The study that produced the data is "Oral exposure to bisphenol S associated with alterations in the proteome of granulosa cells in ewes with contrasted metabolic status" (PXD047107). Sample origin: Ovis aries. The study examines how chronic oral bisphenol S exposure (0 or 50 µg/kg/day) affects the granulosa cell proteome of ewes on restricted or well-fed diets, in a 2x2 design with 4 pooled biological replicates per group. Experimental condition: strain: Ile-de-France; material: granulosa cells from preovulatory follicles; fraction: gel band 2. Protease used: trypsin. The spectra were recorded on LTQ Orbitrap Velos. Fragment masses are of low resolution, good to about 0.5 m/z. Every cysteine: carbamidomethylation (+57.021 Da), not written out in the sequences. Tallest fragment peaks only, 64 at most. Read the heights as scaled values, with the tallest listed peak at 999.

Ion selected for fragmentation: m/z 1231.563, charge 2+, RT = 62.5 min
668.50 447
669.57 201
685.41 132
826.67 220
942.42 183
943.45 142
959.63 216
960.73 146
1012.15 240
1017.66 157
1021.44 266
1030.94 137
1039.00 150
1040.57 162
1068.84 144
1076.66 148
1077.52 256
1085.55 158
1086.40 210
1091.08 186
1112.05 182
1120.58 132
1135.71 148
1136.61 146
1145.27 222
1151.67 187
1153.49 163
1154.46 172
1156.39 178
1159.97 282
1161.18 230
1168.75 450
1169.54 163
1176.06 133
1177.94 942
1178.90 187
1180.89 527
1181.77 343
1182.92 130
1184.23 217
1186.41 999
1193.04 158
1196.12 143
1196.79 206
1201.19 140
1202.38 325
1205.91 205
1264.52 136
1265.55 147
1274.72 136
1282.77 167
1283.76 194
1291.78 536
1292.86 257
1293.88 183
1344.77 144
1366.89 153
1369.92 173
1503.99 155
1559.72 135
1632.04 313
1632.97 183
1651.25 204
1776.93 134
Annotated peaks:
1180.89	y10+
668.50	y6-NH3+
1181.77	y10+ isotope
1632.04	y14+
959.63	b7+
669.57	y6-NH3+ isotope
942.42	b7-NH3+
1632.97	y14+ isotope
1282.77	b10+
1153.49	b9+
1017.66	y9+
1503.99	y13+
1366.89	y12+
1135.71	b9-H2O+
1265.55	b10-NH3+
1264.52	b10-H2O+
685.41	y6+
Candidate sequences:
1) NCELFEKHGEYGFQNALIVR with a calcium ion in place of two protons (+37.947 Da); the site is not settled, 40%
Measured neutral mass: 2461.111 Da